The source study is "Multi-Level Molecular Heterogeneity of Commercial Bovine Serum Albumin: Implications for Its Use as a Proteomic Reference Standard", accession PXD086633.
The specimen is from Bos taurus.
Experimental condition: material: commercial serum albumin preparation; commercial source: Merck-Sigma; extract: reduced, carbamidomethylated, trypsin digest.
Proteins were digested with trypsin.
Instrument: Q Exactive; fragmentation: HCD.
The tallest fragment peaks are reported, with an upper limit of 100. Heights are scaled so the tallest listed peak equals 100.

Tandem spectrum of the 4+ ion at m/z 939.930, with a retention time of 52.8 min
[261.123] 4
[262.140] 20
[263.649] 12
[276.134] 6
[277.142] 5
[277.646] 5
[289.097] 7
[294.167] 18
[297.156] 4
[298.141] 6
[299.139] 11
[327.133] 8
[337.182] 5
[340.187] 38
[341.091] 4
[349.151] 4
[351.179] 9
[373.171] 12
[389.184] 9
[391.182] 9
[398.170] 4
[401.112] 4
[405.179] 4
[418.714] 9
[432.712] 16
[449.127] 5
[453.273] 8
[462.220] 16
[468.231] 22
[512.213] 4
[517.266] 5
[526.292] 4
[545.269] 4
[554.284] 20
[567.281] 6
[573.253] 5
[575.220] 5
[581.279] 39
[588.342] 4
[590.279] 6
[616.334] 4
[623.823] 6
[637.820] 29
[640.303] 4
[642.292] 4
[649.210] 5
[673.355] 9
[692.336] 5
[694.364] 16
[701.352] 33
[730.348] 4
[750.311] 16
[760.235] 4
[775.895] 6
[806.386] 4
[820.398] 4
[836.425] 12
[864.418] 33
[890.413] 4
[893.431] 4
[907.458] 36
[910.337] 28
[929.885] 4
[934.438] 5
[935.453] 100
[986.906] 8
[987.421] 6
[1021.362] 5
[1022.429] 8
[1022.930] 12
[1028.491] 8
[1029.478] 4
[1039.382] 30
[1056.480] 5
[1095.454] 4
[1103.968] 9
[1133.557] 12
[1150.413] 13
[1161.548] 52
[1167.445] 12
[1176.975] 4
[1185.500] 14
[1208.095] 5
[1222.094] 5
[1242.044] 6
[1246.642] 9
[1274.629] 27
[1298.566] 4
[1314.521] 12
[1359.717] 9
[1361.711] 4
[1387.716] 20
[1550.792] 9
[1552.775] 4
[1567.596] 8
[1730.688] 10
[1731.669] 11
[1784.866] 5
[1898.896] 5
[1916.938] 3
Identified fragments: 262.140 y2, 391.182 y3, 462.220 y4, 590.279 y5, 750.311 y6, 910.337 y7, 1039.382 y8, 1167.445 y9, 1314.521 y10, 1567.596 y13, 1730.688 y14, 929.885 y15^2, 986.906 y16^2, 1022.429 y17^2, 1103.968 y18^2, 1185.500 y19^2, 1242.044 y20^2, 1298.566 y21^2, 294.167 b2, 554.284 b4, 277.646 b4^2, 701.352 b5, 351.179 b5^2, 864.418 b6, 432.712 b6^2, 935.453 b7, 468.231 b7^2, 1161.548 b9, 581.279 b9^2, 1274.629 b10, 637.820 b10^2, 1387.716 b11, 694.364 b11^2, 1550.792 b12, 775.895 b12^2, 1784.866 b14, 1222.094 b20^2, 1056.480 b25^3, 373.171 y3-H2O, 573.253 y5-NH3, 1021.362 y8-H2O, 1150.413 y9-NH3, 575.220 y9-H2O^2, 1095.454 y18-NH3^2, 1176.975 y19-NH3^2, 277.142 b2-NH3, 526.292 a4, 673.355 a5, 836.425 a6, 907.458 a7, 1133.557 a9, 1246.642 a10, 1359.717 a11, 261.123 internal PY, 276.134 internal FQ, 289.097 internal C(cam)Q, 298.141 internal APE, 299.139 internal YY-CO, 327.133 internal YY, 340.187 internal PEL, 349.151 internal YAN, 389.184 internal KYN(-nh3), 398.170 internal YYA, 405.179 internal FQE, 449.127 internal C(cam)C(cam)Q, 453.273 internal PELL, 512.213 internal YYAN, 616.334 internal PELLY, 642.292 internal PYFYA, 1022.930 y17^2 iso1
Possible peptides:
1. RHPYFYAPELLYYANKYN(-nh3)GVFQEC(cam)C(cam)QAEDK: 65%
2. something else: 35%